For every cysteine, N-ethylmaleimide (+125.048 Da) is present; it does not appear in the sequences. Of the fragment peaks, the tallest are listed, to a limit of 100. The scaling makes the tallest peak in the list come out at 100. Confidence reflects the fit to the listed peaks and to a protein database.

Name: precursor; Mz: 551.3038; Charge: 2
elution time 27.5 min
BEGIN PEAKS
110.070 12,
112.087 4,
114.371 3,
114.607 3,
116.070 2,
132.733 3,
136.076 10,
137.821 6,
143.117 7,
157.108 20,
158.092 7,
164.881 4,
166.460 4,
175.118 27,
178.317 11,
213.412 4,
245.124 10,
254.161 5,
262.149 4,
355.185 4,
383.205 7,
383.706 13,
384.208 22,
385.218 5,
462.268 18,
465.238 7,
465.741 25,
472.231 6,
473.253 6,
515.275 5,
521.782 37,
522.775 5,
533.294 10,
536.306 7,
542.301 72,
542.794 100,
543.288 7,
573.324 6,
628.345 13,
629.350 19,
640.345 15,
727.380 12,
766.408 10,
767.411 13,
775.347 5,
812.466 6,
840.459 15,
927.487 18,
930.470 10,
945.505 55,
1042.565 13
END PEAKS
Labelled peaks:
175.12,y1 +R
262.15,y2 +S
462.27,y4 +SL
945.51,y9
473.25,y9++
254.16,b2 +RP
640.35,b6
727.38,b7 +S
840.46,b8 +L
927.49,b9 +S
157.11,y1-H2O
158.09,y1-NH3
245.12,y2-NH3
355.19,b7-H2O++
812.47,a8
542.30,p-H2O++
542.79,p-NH3++
112.09,imm(R-NH3)
Interpretation: RPSLGESLSR
Confidence in the match: 0.99
Formula: C45H80N16O16
Monoisotopic mass: 1100.5938 Da
Mass error: -0.7 ppm
Precursor neutral mass: 1100.593 Da
Order taken from the database: S3-E6

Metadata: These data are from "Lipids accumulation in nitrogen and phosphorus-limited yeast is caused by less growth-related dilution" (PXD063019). Organisms in this study: Yarrowia lipolytica and Rhodotorula toruloides. Recorded for this sample: strain: IFO0880; material: cells; method: label-free data-dependent acquisition, Orbitrap Fusion Lumos. The proteins were cleaved with trypsin. Peptides were fragmented with HCD.